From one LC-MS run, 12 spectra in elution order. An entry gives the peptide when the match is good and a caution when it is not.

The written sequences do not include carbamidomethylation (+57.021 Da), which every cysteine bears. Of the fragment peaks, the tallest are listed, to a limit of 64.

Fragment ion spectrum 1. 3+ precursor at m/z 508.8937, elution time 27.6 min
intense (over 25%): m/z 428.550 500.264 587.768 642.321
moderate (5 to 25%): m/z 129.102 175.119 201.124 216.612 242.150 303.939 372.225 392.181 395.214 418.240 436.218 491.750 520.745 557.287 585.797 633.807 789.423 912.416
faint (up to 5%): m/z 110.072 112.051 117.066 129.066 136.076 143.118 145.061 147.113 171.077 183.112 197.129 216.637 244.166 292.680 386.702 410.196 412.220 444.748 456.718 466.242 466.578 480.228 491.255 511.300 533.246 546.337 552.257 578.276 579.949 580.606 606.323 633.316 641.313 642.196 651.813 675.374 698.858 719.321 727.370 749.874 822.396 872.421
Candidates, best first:
#1 SGNYSGHSEGISSSR (confidence 90%)
Modifications: none
Elemental formula: C60H93N21O26
Precursor error: -0.5 ppm
Cleavages seen: 8 of 14
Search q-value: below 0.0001
Neutral mass: 1523.659 Da
Annotated peaks: {"y(1) +R": 175.119, "y(4) +SSS": 436.218, "y(6) +GI": 606.323, "y(8) +SE": 822.396, "y(9)++ +H": 480.228, "y(11)++ +SG": 552.257, "y(14)++ +GNY": 719.321, "b(2) +SG": 145.061, "a(2)": 117.066, "Imm-H": 110.072, "Imm-Y": 136.076}

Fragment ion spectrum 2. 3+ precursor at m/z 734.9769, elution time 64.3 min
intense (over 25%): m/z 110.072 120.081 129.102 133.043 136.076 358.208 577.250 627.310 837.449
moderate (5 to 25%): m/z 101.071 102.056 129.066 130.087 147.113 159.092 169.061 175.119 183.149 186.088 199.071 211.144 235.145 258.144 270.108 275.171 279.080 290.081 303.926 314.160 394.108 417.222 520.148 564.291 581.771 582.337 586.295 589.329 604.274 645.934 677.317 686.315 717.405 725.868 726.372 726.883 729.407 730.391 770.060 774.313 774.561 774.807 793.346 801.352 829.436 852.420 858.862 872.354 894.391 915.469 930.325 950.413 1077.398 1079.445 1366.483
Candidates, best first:
#1 GFNHPCGCFCEPLPGDPNK (confidence 90%)
Modifications: only the fixed ones
Elemental formula: C94H135N27O29S3
Precursor error: +0.3 ppm
Cleavages seen: 6 of 18
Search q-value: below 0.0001
Neutral mass: 2201.909 Da
Annotated peaks: {"y(1) +K": 147.113, "y(3) +PN": 358.208, "y(6) +PGD": 627.310, "y(6)++": 314.160, "y(8) +PL": 837.449, "b(8)": 930.325, "b(9) +F": 1077.398, "b(11) +CE": 1366.483, "y(1)-H2O": 129.102, "y(1)-NH3": 130.087, "PGD internal": 270.108, "Imm-E": 102.056, "Imm-H": 110.072, "Imm-F": 120.081, "Imm-C(cam)": 133.043}

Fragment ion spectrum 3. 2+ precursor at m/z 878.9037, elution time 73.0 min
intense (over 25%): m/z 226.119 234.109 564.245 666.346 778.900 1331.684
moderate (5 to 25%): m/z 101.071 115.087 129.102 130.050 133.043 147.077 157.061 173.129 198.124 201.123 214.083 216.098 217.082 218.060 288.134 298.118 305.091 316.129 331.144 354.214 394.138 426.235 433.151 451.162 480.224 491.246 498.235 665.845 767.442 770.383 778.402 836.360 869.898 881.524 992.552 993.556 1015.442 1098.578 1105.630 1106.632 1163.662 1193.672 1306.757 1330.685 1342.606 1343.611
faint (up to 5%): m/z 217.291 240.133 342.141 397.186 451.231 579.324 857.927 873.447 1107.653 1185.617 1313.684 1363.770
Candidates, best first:
#1 EWVTYEISEEKQES (confidence 90%)
Modifications: none
Elemental formula: C77H113N17O30
Precursor error: +5.1 ppm
Cleavages seen: 4 of 13
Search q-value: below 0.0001
Neutral mass: 1755.793 Da
Annotated peaks: {"y(4)": 491.246, "y(7) +SEE": 836.360, "y(11)": 1342.606, "b(2) +EW": 316.129, "y(2)-H2O": 217.082, "b(2)-H2O": 298.118, "b(3)-H2O": 397.186, "b(4)-H2O": 498.235, "a(2)": 288.134, "precursor-H2O++": 869.898, "Imm-Q": 101.071, "y(11) iso1": 1343.611}
Likely interfering peptide: SLPQPQKVNSILGCSQ/2 at m/z 878.46, with y(1) 147.077, b(2) 201.123, y(2) 234.109, y(3) 394.138, b(4) 426.235, y(4) 451.162, y(5) 564.245, b(9) 992.552, y(12) 1330.685

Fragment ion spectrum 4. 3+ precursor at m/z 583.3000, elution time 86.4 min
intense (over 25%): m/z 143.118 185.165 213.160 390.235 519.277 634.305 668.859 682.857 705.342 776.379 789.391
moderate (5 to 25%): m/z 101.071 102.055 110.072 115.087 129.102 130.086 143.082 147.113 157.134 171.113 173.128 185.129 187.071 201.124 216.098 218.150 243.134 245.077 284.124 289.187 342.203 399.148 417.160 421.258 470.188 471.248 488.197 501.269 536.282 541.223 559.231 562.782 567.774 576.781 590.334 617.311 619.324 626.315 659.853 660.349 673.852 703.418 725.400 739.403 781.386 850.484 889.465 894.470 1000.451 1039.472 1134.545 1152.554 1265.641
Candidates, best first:
#1 GLADRTPCEIVDFVR (confidence 90%)
Modifications: only the fixed ones
Elemental formula: C75H122N22O24S
Precursor error: +3.4 ppm
Cleavages seen: 5 of 14
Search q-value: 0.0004
Neutral mass: 1746.878 Da
Annotated peaks: {"y(3) +FVR": 421.258, "y(4) +D": 536.282, "y(9)": 1134.545, "y(13)++": 789.391, "b(2) +GL": 171.113, "b(9)": 1000.451, "a(2)": 143.118, "Imm-E": 102.055}

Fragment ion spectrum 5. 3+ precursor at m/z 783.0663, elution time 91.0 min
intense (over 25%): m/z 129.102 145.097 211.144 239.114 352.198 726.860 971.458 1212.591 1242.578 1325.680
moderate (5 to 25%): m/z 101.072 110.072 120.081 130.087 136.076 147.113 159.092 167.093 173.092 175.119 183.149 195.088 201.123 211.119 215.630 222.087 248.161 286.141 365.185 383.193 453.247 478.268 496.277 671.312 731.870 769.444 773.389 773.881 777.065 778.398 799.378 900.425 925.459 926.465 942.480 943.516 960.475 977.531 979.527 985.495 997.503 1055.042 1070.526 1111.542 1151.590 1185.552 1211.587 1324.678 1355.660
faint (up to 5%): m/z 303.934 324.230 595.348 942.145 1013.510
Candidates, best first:
#1 THTMLGTEEEKLFDAPLSISK (confidence 60%)
#2 anything else (confidence 40%)
Neutral mass: 2346.177 Da
Annotated peaks: {"y(1) +K": 147.113, "y(9)": 977.531, "y(19)++": 1055.042, "b(2) +TH": 239.114, "y(1)-H2O": 129.102, "y(1)-NH3": 130.087, "a(2)": 211.119, "precursor-H2O+++": 777.065, "Imm-H": 110.072, "Imm-F": 120.081}
Likely interfering peptide: LPIGDVATQYFADR/2 at m/z 783.40, with y(1) 175.119, b(2) 211.144, b(3) 324.230, b(5) 496.277, b(6) 595.348, y(5) 671.312, y(6) 799.378, y(7) 900.425, y(8) 971.458, y(9) 1070.526, y(10) 1185.552, y(11) 1242.578, y(12) 1355.660

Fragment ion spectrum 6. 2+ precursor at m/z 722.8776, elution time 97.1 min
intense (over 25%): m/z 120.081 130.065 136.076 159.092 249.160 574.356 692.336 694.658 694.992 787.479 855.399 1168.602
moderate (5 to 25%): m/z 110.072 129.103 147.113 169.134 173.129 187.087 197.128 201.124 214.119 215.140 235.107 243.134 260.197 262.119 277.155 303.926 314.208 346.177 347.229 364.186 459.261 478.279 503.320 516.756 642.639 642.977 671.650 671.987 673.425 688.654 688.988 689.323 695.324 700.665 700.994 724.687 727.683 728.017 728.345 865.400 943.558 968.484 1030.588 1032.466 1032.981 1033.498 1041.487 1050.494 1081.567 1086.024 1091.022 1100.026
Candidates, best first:
#1 YLSLLYPSEGFR (confidence 90%)
Modifications: none
Elemental formula: C69H101N15O19
Precursor error: +0.6 ppm
Cleavages seen: 5 of 11
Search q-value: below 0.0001
Neutral mass: 1443.741 Da
Annotated peaks: {"y(6)": 692.336, "y(7) +Y": 855.399, "y(8) +L": 968.484, "y(9) +L": 1081.567, "y(10) +S": 1168.602, "b(2) +YL": 277.155, "b(3) +S": 364.186, "b(3)-H2O": 346.177, "b(4)-H2O": 459.261, "a(2)": 249.160, "LSL internal": 314.208, "Imm-F": 120.081, "Imm-Y": 136.076}
Likely interfering peptide: LGVHALSCHGWVLGEHGDSSVPVWSGVNVAGVSLK/5 at m/z 722.97, with y(1) 147.113, y(2) 260.197, y(3) 347.229, b(5) 478.279, y(5) 503.320, y(6) 574.356, y(7) 673.425, y(10) 943.558, y(11) 1030.588

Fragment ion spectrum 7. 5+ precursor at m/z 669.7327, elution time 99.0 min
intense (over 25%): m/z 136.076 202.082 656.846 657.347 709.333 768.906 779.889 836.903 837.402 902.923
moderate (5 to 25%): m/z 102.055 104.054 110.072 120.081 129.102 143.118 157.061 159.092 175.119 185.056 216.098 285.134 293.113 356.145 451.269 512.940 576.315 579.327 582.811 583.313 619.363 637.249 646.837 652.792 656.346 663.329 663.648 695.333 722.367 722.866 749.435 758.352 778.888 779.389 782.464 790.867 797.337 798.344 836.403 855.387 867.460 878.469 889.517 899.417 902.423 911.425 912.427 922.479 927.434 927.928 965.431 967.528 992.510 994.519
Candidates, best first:
#1 KMGEDMHTIGFGIYEVPEELTGQTNIHLGK (confidence 60%)
#2 anything else (confidence 40%)
Neutral mass: 3343.627 Da
Annotated peaks: {"y(9)": 967.528, "y(14)++": 768.906, "y(14)+++": 512.940, "b(12)++": 652.792, "b(13)++ +I": 709.333, "b(14)++ +Y": 790.867, "b(15)++ +E": 855.387, "y(1)-H2O": 129.102, "PEE internal": 356.145, "Imm-E": 102.055, "Imm-M": 104.054, "Imm-H": 110.072, "Imm-F": 120.081, "Imm-Y": 136.076}
Likely interfering peptide: HFYWYLTNEGIQYLR/3 at m/z 668.33, with y(1) 175.119, b(2) 285.134, y(3) 451.269, y(4) 579.327, y(6) 749.435, b(5) 797.337, y(7) 878.469, y(8) 992.510

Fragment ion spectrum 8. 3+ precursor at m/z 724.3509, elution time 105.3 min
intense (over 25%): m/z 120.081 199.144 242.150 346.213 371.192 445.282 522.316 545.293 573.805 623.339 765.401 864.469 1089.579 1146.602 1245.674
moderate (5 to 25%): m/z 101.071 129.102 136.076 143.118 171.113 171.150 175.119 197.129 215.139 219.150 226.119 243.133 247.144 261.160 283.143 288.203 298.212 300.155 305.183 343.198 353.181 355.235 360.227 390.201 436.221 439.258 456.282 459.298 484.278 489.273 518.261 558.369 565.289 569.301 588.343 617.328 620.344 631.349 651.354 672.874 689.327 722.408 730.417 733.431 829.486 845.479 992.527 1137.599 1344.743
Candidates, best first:
#1 KADCTITM(ox)ADSDLLALMTGK (confidence 90%)
Modifications: oxidation on M8
Elemental formula: C89H155N23O33S3
Precursor error: -0.5 ppm
Cleavages seen: 5 of 19
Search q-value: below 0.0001
Neutral mass: 2170.031 Da
Annotated peaks: {"y(3) +TGK": 305.183, "y(4) +M": 436.221, "y(6) +AL": 620.344, "y(7) +L": 733.431, "b(6)": 689.327, "y(1)-H2O": 129.102, "y(8)-NH3": 829.486}
Likely interfering peptide: AGIEIFVVVVGPQVNEPHIR/3 at m/z 725.08, with y(1) 175.119, b(3) 242.150, y(2) 288.203, b(4) 371.192, b(5) 484.278, y(4) 522.316, b(6) 631.349, y(5) 651.354, b(7) 730.417, y(6) 765.401, y(7) 864.469, y(8) 992.527, y(9) 1089.579, y(10) 1146.602, y(11) 1245.674, y(12) 1344.743

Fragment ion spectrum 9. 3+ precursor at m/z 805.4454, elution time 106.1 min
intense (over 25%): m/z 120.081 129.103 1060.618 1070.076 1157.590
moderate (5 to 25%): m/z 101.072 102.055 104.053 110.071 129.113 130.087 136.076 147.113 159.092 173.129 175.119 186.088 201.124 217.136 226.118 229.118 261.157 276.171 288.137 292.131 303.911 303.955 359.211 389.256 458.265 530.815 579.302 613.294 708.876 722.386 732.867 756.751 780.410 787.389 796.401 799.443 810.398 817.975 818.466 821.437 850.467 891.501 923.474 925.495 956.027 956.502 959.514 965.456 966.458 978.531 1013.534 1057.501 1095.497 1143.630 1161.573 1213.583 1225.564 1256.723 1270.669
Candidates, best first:
#1 FKLDEFYIGQIPLKEVTFAR (confidence 90%)
Modifications: none
Elemental formula: C116H176N26O30
Precursor error: +4.1 ppm
Cleavages seen: 9 of 19
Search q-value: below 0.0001
Neutral mass: 2413.314 Da
Annotated peaks: {"y(1) +R": 175.119, "y(6)": 722.386, "y(7) +K": 850.467, "y(9) +PL": 1060.618, "y(9)++": 530.815, "y(14)++": 817.975, "y(15)++ +F": 891.501, "y(16)++ +E": 956.027, "y(17)++ +D": 1013.534, "y(18)++ +L": 1070.076, "b(2) +FK": 276.171, "b(3) +L": 389.256, "precursor-H2O+++": 799.443, "KEVT internal": 458.265, "Imm-Q": 101.072, "Imm-E": 102.055, "Imm-F": 120.081, "Imm-R": 129.113, "Imm-Y": 136.076}

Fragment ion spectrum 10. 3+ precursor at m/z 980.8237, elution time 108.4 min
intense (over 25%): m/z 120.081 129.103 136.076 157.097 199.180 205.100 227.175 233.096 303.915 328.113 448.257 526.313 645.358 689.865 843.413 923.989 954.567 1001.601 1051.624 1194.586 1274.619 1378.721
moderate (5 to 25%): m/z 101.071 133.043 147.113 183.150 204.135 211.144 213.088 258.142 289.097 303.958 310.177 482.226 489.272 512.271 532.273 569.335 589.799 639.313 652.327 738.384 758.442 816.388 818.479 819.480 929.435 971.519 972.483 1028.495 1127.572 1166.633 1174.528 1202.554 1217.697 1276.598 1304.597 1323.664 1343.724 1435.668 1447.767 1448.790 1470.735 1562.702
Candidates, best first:
#1 LLFDLVCHEFCQPDDPPVILQEQK (confidence 90%)
Modifications: only the fixed ones
Elemental formula: C132H202N32O40S2
Precursor error: +10.0 ppm
Cleavages seen: 11 of 23
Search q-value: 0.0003
Neutral mass: 2939.449 Da
Annotated peaks: {"y(1) +K": 147.113, "y(4) +QEQ": 532.273, "y(5) +L": 645.358, "y(6) +I": 758.442, "y(8) +PV": 954.567, "y(9) +P": 1051.624, "y(9)++": 526.313, "y(10) +D": 1166.633, "y(12) +PD": 1378.721, "y(12)++": 689.865, "b(2) +LL": 227.175, "b(4) +FD": 489.272, "b(10)": 1274.619, "b(12) +CQ": 1562.702, "y(1)-H2O": 129.103, "y(2)-NH3": 258.142, "a(2)": 199.180, "PDD internal": 328.113, "Imm-Q": 101.071, "Imm-F": 120.081, "Imm-C(cam)": 133.043}

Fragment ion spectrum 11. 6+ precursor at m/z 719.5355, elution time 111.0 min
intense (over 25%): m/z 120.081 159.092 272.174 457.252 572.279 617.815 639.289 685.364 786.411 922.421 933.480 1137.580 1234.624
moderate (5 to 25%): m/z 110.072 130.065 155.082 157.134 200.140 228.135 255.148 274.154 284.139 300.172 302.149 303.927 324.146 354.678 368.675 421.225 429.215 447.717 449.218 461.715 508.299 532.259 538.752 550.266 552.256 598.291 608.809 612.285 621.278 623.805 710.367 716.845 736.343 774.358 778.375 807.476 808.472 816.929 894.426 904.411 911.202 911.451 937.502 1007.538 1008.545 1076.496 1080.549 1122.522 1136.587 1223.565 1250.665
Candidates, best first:
#1 LNLAFIANLFNKYPALHKPENQDIDWGALEGETREER (confidence 60%)
#2 anything else (confidence 40%)
Neutral mass: 4311.169 Da
Annotated peaks: {"y(11)++": 623.805, "y(12)++ +W": 716.845, "y(13)++ +D": 774.358, "y(19)++": 1122.522, "b(2) +LN": 228.135, "y(4)-NH3": 572.279, "a(2)": 200.140, "Imm-H": 110.072, "Imm-F": 120.081, "Imm-W": 159.092}

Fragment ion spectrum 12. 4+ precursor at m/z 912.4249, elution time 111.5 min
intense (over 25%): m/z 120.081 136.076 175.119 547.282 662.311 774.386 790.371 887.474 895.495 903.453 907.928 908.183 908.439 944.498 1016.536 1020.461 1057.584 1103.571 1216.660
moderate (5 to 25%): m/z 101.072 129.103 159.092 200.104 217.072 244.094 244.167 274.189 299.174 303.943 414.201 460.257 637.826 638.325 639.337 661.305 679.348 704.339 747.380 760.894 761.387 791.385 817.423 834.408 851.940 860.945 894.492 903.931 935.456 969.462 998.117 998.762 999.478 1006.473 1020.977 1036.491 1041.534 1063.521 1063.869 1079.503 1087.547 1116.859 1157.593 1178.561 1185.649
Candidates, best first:
#1 QAVDQISSGFFSPKDPDCFKDVVNMLMYHDR (confidence 90%)
Modifications: only the fixed ones
Elemental formula: C160H240N42O50S3
Precursor error: +0.4 ppm
Cleavages seen: 9 of 30
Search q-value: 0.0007
Neutral mass: 3645.670 Da
Annotated peaks: {"y(1) +R": 175.119, "y(6)": 834.408, "y(8) +NM": 1079.503, "y(9) +V": 1178.561, "y(16)++": 1020.461, "y(25)+++": 998.117, "y(28)+++ +DQI": 1116.859, "b(2) +QA": 200.104, "b(3) +V": 299.174, "b(4) +D": 414.201, "b(6)-NH3": 638.325, "a(1)": 101.072, "precursor-H2O++++": 907.928, "precursor-NH3++++": 908.183, "Imm-F": 120.081, "Imm-Y": 136.076, "precursor-NH3++++ iso1": 908.439}
Likely interfering peptide: RNDFQLIGIQDGYLSLLQDSGEVR/3 at m/z 912.80, with y(2) 274.189, y(4) 460.257, b(5) 661.305, y(6) 662.311, y(7) 790.371, b(7) 887.474, y(8) 903.453, b(8) 944.498, b(9) 1057.584, y(10) 1103.571, b(10) 1185.649, y(11) 1216.660

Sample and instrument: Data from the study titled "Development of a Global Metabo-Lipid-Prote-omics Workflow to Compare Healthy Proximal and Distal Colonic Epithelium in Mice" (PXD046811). Biological source: Mus musculus. Conditions of this sample: genotype: wild type; health: healthy. Proteins were subjected to digestion with trypsin. Spectra were acquired by HCD fragmentation; the instrument was Q Exactive HF-X.